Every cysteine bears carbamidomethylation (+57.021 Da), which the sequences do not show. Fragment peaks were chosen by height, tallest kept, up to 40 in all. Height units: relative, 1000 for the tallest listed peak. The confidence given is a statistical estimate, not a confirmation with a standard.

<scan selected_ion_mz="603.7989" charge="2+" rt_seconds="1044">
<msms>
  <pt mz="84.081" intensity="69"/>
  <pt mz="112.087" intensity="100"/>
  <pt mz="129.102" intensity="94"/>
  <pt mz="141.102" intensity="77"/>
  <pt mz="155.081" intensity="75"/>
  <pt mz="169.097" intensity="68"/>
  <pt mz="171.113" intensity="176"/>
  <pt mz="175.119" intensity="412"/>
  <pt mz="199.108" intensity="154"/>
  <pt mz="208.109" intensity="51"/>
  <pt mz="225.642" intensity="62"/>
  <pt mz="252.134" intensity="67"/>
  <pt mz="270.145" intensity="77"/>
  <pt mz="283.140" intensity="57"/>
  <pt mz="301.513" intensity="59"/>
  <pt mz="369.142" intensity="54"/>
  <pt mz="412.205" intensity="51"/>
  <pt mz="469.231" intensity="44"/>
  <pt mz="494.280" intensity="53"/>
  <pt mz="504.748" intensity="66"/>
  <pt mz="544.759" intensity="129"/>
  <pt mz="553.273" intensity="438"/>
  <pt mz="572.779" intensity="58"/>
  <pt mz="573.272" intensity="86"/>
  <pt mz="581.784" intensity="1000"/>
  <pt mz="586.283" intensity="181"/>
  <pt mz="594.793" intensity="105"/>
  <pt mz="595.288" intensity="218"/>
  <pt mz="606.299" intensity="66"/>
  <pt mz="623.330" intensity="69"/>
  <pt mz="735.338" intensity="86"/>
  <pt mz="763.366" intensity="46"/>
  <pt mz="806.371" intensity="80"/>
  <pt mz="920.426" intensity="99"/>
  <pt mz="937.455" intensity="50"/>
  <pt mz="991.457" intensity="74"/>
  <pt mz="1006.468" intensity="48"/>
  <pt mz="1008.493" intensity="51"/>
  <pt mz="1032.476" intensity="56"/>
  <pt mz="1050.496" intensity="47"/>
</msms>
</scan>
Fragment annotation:
  175.12 y1 +R
  494.28 y3 +YR
  623.33 y4 +E
  412.21 y6++ +AE
  937.46 y7 +N
  469.23 y7++
  1008.49 y8 +A
  504.75 y8++
  553.27 y9++ +P
  199.11 b2 +TP
  270.15 b3 +A
  1032.48 b9
  606.30 y4-NH3
  735.34 y5-NH3
  806.37 y6-NH3
  920.43 y7-NH3
  991.46 y8-NH3
  544.76 y9-NH3++
  252.13 b3-H2O
  171.11 a2
  594.79 prec-H2O++
  595.29 prec-NH3++
  141.10 internal-PA-CO
  169.10 internal-PA
  283.14 internal-PAN
  112.09 immonium R-NH3
Possible identities:
#1 TPANAEEYRR - 0.99
PTMs: none
Calculated mass: 1205.5789 Da
Error: +3.6 ppm
Matched intensity: 60%
Measured neutral mass: 1205.583 Da
Order not fixed by the main ion series: A5-E6, Y8-R9

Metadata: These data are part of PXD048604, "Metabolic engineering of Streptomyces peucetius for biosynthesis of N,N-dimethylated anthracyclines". Sample: Streptomyces peucetius subsp. caesius. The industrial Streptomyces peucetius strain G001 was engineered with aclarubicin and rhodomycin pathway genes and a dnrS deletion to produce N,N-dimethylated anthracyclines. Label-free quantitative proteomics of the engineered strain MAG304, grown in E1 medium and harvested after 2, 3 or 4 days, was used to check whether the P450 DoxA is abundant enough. The protein sample was treated with trypsin for digestion. The fragmentation method was HCD, and the measurements were made on Q Exactive HF.